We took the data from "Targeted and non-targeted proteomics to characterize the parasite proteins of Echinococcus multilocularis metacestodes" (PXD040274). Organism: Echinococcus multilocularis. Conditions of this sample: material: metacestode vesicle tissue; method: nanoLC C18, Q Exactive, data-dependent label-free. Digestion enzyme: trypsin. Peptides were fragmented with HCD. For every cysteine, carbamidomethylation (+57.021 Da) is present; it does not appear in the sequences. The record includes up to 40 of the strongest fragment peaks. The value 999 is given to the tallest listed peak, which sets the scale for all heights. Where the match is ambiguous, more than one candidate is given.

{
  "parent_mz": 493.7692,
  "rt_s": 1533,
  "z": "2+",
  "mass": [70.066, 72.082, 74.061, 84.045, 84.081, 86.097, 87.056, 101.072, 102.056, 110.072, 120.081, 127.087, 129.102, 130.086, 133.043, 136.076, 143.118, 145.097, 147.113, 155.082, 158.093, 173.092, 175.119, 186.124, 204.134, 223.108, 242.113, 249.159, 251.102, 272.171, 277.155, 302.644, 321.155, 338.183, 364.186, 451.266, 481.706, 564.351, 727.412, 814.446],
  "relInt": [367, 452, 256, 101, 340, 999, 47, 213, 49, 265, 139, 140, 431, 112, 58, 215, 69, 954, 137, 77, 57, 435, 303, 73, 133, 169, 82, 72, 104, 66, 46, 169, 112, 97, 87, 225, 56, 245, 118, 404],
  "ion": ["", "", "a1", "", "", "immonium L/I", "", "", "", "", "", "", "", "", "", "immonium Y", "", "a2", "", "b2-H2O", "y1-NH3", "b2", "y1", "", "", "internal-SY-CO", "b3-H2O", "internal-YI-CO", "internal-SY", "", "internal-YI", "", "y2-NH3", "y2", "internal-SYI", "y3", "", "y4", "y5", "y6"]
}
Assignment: TASYILYR (very strong, 99%)
Modified residues: none | Formula: C46H71N11O13 | Precursor mass error: +0.6 ppm | Intensity explained: 60% | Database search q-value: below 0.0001 | Stretches of unproven order: T1-A2